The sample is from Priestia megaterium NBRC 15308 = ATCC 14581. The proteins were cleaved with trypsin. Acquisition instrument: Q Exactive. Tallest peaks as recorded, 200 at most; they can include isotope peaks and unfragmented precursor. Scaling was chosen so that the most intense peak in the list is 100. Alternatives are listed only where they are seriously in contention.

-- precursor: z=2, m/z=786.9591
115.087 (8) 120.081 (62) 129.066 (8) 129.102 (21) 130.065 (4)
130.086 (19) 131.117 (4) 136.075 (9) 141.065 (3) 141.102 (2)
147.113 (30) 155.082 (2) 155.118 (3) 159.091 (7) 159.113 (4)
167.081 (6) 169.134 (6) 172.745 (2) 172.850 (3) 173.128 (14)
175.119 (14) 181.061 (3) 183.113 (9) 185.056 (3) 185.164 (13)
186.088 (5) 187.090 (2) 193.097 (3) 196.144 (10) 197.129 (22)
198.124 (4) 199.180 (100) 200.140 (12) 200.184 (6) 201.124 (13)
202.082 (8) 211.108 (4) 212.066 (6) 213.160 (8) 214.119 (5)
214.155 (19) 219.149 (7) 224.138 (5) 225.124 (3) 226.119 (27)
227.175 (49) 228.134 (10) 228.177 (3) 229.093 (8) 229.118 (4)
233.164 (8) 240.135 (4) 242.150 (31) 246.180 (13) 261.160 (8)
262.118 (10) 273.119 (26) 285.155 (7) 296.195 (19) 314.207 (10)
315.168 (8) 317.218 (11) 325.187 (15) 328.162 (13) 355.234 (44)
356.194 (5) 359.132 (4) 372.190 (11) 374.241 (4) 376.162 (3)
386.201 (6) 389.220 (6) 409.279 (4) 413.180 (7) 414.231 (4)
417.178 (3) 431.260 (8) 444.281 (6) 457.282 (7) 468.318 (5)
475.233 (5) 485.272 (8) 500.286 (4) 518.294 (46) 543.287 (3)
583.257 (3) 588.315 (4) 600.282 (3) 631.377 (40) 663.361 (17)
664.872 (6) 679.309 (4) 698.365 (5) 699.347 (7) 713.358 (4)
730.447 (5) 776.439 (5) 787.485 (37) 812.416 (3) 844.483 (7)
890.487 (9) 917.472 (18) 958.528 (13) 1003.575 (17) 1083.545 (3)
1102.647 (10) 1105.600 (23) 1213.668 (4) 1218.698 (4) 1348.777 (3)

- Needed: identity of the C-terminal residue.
  K (lysine).

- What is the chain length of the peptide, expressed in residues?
  Its length is 14 residues.

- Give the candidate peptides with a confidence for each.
  LLQLFNNVISNAVK
Certainty: firm, 99%

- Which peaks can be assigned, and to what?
  199.180 → a2
120.081 → immonium F
227.175 → b2
518.294 → y5
355.234 → b3
631.377 → y6
242.150 → int LQ
147.113 → y1
273.119 → int SNA
1105.600 → y10
129.102 → y1-H2O
130.086 → y1-NH3
214.155 → int LQ-CO
173.128 → int IS-CO
246.180 → y2
201.124 → int IS
958.528 → y9
328.162 → int NNV
185.164 → int VI-CO
317.218 → y3
372.190 → int SNAV
262.118 → int FN
183.113 → int IS-H2O
229.093 → int NN
261.160 → int LF
202.082 → int SN
315.168 → int ISN
213.160 → int VI
233.164 → int LF-CO
431.260 → y4
285.155 → int NAV
844.483 → y8
200.184 → a2 M+1
386.201 → int ISNA
389.220 → int QLF
664.872 → y12-H2O++
468.318 → b4
730.447 → y7
475.233 → int FNNV
214.119 → int NV
186.088 → int NA
414.231 → y4-NH3
500.286 → y5-H2O
228.177 → b2 M+1
376.162 → int FNN
Probably co-isolated: FVPQVLNLGGGFGIR/2 at m/z 787.45, with y1 175.119, y7 663.361, y8 776.439, y9 890.487, y10 1003.575